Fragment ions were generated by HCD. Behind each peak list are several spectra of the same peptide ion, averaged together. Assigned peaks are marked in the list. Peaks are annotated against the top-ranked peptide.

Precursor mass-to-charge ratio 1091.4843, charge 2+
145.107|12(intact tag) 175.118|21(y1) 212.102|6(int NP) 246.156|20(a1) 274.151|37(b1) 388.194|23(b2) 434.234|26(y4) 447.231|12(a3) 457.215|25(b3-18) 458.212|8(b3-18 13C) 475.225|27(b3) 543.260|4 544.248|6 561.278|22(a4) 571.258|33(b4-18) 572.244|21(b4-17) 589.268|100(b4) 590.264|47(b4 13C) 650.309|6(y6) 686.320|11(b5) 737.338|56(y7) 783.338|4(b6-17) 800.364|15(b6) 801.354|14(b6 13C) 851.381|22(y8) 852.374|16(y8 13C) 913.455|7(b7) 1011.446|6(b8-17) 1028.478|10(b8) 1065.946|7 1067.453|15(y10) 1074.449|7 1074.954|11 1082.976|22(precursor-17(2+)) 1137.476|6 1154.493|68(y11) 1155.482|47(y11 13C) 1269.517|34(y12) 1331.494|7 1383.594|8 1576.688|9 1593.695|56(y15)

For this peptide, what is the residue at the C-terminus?
R (arginine).

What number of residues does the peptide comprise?
19 amino acid residues.

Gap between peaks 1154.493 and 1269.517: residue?
The two peaks differ by 115.024; this matches aspartate (D), residue mass 115.027.

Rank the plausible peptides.
[iTRAQ4plex]-ENSNPNLDSSENSSESATR, 99%